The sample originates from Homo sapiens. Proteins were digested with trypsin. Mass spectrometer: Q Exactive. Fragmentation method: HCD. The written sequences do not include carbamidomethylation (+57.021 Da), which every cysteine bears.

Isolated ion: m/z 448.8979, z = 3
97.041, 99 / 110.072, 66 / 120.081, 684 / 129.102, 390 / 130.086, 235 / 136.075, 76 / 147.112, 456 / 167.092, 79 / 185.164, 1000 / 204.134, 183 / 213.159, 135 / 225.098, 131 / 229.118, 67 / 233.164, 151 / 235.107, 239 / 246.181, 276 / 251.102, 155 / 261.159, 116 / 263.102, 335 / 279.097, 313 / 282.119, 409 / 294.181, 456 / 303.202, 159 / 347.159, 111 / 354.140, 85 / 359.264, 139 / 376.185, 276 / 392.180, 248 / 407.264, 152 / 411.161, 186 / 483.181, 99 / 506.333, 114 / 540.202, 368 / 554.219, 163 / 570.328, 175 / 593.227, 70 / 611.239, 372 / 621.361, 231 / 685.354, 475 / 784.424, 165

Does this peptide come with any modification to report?
No, there is none to report.

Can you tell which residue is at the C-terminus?
Lysine (K)

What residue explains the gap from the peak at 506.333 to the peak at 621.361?
The difference is 115.028, which corresponds to aspartate (D), residue mass 115.027.

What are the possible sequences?
1. EEHSLQDVIFK, 0.95

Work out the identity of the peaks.
110.072 is imm. H, 120.081 is imm. F, 129.102 is y1-H2O, 130.086 is y1-NH3, 147.112 is y1, 204.134 is y3++, 294.181 is y2, 354.140 is int EHS, 407.264 is y3, 483.181 is b4, 506.333 is y4, 621.361 is y5

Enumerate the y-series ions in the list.
y1, y2, y3, y4 and y5.